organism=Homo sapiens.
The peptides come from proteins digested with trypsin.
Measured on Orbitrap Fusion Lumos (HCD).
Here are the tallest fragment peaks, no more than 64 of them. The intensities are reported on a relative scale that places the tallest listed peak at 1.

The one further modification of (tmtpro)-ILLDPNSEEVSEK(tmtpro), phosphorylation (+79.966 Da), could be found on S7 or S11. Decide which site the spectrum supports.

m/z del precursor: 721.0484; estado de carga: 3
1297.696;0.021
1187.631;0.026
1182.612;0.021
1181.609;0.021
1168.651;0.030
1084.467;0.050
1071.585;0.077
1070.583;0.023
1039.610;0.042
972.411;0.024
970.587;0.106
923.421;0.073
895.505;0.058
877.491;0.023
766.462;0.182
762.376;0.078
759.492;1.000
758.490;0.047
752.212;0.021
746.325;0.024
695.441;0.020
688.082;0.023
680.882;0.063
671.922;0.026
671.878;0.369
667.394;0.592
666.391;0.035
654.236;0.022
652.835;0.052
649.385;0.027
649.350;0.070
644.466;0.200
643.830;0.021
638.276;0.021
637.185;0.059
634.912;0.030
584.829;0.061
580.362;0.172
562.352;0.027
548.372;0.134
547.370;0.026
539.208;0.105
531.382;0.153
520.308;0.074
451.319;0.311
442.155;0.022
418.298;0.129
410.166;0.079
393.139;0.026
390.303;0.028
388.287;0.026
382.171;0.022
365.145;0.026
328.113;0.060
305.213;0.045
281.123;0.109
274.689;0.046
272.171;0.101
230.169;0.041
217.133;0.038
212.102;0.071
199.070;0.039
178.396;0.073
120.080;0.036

On the basis of y3 at 667.394, y4 at 766.462 and y5 at 895.505, the site that fits is S7, not S11. The location is S7: (tmtpro)-ILLDPNS(ph)EEVSEK(tmtpro).

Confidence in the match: 99%
Annotated peaks: int PN 212.102; intact tag 305.213; a1 390.303; b1 418.298; y1 451.319; b2 531.382; y2-H2O 562.352; y2 580.362; int PNS(ph)EE 637.185; b3 644.466; y3-H2O 649.385; y9-H3PO4^2 652.835; y3 667.394; b4 759.492; y4 766.462; y5-H2O 877.491; y5 895.505; b6 970.587; b7-H3PO4 1039.610; b8-H3PO4 1168.651; b9-H3PO4 1297.696